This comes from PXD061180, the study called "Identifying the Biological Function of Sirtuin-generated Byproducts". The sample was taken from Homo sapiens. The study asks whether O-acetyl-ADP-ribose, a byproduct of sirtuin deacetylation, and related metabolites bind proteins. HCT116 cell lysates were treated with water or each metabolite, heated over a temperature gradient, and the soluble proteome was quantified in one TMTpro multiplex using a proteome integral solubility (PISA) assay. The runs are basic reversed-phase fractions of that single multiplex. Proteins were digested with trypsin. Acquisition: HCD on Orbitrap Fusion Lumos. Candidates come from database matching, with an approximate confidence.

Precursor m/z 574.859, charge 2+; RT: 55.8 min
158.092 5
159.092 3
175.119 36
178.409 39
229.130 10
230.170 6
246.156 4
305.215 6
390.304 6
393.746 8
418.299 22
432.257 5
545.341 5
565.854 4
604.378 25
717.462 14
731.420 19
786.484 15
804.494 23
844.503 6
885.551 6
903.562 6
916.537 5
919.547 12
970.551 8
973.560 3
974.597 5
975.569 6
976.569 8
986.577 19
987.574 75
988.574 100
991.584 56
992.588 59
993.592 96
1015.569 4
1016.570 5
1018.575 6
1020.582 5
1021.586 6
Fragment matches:
y1-NH3	158.092
W immonium	159.092
y1	175.119
y2-NH3	229.130
y2	246.156
tag ion	305.215
a1	390.304
b1	418.299
y4	432.257
y5	545.341
precursor-H2O^2+	565.854
b2	604.378
b3	717.462
y6	731.420
b4-H2O	786.484
b4	804.494
b5-H2O	885.551
b5	903.562
b6	974.597
Peptide matches: {"(tmtpro)-LWISVAR": "almost certain"}
Chemical formula: C48[13C]7H90N12[15N]2O12
Bond coverage: 6 of 6
Protein: 116 kDa U5 small nuclear ribonucleoprotein component (EFTUD2, Q15029)
Position in protein: 530-536
Measured neutral mass: 1147.703 Da